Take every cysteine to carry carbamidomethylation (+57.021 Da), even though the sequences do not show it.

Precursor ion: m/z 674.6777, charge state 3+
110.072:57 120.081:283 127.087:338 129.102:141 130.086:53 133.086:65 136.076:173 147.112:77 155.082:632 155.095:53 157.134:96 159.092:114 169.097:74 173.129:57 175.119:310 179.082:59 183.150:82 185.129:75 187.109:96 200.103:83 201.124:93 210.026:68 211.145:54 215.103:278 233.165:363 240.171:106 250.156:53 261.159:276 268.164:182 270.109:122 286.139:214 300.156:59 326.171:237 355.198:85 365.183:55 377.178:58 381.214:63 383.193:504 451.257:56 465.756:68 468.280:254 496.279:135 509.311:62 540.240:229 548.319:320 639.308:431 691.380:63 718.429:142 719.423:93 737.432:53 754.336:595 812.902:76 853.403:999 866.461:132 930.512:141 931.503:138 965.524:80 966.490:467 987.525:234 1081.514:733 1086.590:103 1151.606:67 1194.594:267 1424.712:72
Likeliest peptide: VDALAQSADWVELDKFSK
Conf.: 0.99
Formula: C91H140N22O30; Intensity explained: 26%; Bonds covered: 10 of 17; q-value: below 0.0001; Neutral mass: 2021.011 Da
Peak labels: 147.11: y1, 381.21: y3, 509.31: y4, 737.43: y6, 866.46: y7, 965.52: y8, 1151.61: y9, 1424.71: y12, 215.10: b2, 286.14: b3, 129.10: y1-H2O, 130.09: y1-NH3, 719.42: y6-H2O, 853.40: b9-H2O, 812.90: b15-NH3++, 187.11: a2, 300.16: int. DAL, 120.08: F immonium, 159.09: W immonium
Probably co-isolated: GPLDIVDVYSDR/2 at m/z 674.84, with 155.08: b2, 175.12: y1, 268.16: b3, 377.18: y3, 383.19: b4, 496.28: b5, 540.24: y4, 639.31: y5, 754.34: y6, 966.49: y8, 1081.51: y9, 1194.59: y10

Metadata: The origin of the sample is Dreissena rostriformis bugensis. Sample details: material: digestive gland. Protein digestion was performed with trypsin. The instrument was Q Exactive HF-X.